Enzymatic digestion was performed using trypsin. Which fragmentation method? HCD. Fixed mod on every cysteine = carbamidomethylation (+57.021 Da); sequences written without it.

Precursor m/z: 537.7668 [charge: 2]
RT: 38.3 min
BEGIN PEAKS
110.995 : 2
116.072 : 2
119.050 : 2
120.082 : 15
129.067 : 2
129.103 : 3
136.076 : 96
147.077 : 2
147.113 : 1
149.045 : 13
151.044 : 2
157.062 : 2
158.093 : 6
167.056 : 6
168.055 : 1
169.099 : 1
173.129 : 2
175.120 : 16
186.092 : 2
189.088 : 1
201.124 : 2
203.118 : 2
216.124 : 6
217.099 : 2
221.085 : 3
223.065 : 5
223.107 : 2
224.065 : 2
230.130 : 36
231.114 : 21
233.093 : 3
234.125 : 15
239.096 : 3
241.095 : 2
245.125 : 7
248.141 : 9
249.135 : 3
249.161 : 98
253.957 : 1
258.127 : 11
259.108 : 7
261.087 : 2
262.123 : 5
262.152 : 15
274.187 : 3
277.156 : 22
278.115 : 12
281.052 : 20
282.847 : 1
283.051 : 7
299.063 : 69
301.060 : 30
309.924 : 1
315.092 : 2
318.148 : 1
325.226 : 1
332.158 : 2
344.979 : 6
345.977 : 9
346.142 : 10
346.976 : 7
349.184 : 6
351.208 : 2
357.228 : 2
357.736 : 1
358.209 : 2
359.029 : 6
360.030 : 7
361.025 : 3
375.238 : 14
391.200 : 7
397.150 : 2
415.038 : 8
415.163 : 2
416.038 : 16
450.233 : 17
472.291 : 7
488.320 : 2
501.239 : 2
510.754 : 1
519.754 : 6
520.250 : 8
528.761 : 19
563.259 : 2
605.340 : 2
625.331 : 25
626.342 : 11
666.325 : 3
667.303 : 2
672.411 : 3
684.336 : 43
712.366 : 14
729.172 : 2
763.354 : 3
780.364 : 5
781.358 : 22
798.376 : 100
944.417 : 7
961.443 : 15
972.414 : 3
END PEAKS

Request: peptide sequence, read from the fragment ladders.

The neutral mass is 1073.519 Da for the 2+ precursor at m/z 537.7668.

With water plus a proton (19.018) as the starting point, the y ladder from the C-terminus reads:
y1 175.120: +156.102 = R
y2 262.152: +87.032 = S
y3 349.184: +87.032 = S
y4 450.233: +101.049 = T
y6 684.336: +234.103 = tentatively A + Y, or F + S, or H + P, order unknown
y7 798.376: +114.040 = N
y8 961.443: +163.067 = Y
From the final y ion to the whole peptide (MH+): 113.08 = L/I

b ions, from the N-terminus, starting at a proton (1.007):
b2 277.156: +276.149 = tentatively L/I + Y, order unknown
b3 391.200: +114.044 = N

So far the sequence reads LYN<234.103>TSSR, with masses in place of the unread parts. Any L could be I.

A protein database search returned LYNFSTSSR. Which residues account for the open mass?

234.103 = FS (calculated 234.100)
Total: 1073.514 Da calculated, 1073.519 Da from the precursor.

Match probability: 99%
Marked peaks: 175.12 = y1, 262.15 = y2, 349.18 = y3, 450.23 = y4, 684.34 = y6, 798.38 = y7, 961.44 = y8, 277.16 = b2, 391.20 = b3, 158.09 = y1-NH3, 245.13 = y2-NH3, 332.16 = y3-NH3, 666.33 = y6-H2O, 667.30 = y6-NH3, 780.36 = y7-H2O, 781.36 = y7-NH3, 944.42 = y8-NH3, 249.16 = a2, 528.76 = p-H2O^2, 189.09 = ST internal, 278.12 = YN internal, 120.08 = immonium F, 136.08 = immonium Y